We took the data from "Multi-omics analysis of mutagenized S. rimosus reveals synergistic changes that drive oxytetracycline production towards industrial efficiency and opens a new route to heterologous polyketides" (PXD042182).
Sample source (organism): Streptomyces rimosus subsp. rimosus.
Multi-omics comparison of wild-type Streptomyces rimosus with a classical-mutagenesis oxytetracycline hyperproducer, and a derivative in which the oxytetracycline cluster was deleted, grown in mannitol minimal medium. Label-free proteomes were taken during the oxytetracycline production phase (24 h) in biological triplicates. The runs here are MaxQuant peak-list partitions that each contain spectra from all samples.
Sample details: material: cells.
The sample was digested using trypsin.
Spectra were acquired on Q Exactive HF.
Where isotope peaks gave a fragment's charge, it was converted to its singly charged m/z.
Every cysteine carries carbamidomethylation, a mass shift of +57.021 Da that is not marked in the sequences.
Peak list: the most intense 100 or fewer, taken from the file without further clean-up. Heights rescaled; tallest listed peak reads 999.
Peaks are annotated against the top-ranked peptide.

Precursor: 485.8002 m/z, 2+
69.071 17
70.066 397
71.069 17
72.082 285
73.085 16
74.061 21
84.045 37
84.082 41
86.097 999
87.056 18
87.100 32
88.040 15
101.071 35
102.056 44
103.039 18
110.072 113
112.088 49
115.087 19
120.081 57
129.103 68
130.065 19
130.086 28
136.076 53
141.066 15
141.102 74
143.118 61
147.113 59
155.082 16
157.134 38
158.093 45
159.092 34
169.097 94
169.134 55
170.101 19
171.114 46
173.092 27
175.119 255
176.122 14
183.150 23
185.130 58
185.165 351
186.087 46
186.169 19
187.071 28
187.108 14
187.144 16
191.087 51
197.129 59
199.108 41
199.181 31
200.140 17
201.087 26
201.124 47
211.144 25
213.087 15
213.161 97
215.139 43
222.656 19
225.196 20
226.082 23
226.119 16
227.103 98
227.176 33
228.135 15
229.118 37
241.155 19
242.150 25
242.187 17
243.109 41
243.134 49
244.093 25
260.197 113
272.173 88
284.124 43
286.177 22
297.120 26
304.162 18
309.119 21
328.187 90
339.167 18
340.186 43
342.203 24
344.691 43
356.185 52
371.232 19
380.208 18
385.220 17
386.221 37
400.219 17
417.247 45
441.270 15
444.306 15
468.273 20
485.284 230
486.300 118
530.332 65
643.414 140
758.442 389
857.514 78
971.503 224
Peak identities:
86.10  imm L/I
758.44  y6
185.17  a2
72.08  imm V
175.12  y1
643.41  y5
213.16  b2
328.19  b3
857.51  y7
530.33  y4
112.09  imm R-NH3
243.13  LE internal
201.12  DL-CO internal
158.09  y1-NH3
417.25  y3
102.06  imm E
215.14  LE-CO internal
229.12  DL internal
84.05  imm E-H2O
227.18  LL internal
87.10  imm L/I isotope
199.18  LL-CO internal
342.20  DLL internal
186.17  a2 isotope
304.16  y2
400.22  y3-NH3
73.09  imm V isotope
441.27  b4
88.04  imm D
176.12  y1 isotope
Candidates: {"IVDLLLER": "near certain, 99%"}
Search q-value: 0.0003
Source protein: ATP-dependent Clp protease ATP-binding subunit ClpC (clpC1, A0ABY3YVF4)
Organism: Streptomyces rimosus
Observed mass: 969.586 Da